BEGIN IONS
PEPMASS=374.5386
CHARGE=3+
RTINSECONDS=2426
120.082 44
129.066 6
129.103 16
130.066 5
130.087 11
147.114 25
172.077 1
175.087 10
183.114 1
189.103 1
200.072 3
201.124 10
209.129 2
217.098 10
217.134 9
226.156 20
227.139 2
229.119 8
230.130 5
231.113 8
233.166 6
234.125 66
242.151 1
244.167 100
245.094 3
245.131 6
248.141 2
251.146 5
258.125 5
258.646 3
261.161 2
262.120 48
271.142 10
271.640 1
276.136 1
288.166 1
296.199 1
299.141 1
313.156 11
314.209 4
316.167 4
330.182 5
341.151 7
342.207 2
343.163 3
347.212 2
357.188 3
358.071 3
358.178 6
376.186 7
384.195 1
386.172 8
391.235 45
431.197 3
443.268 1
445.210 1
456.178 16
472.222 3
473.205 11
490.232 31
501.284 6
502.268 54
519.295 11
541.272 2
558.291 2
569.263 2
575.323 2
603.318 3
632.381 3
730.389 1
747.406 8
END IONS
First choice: NFIDIQFPK
Estimated confidence: 0.99
Modified residues: none
Formula: C54H80N12O14
Precursor error: +2.0 ppm
Intensity explained: 78%
Protein match: GRB2-related adapter protein 2 (GRAP2, O75791)
Observed mass: 1120.594 Da
Marked peaks: 147.114 is y1 +K, 244.167 is y2 +P, 391.235 is y3 +F, 519.295 is y4 +Q, 632.381 is y5 +I, 747.406 is y6 +D, 262.120 is b2 +NF, 490.232 is b4 +ID, 603.318 is b5 +I, 129.103 is y1-18, 130.087 is y1-17, 226.156 is y2-18, 227.139 is y2-17, 501.284 is y4-18, 502.268 is y4-17, 245.094 is b2-17, 358.178 is b3-17, 472.222 is b4-18, 473.205 is b4-17, 234.125 is a2, 347.212 is a3, 575.323 is a5, 201.124 is internal-ID-28, 217.134 is internal-FP-28, 229.119 is internal-ID, 233.166 is internal-FI-28, 242.151 is internal-IQ, 245.131 is internal-FP, 248.141 is internal-QF-28, 261.161 is internal-FI, 276.136 is internal-QF, 342.207 is internal-IDI, 376.186 is internal-FID, 120.082 is immonium F

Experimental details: Species sampled: Homo sapiens. Digestion was done with trypsin. Dissociation method: HCD.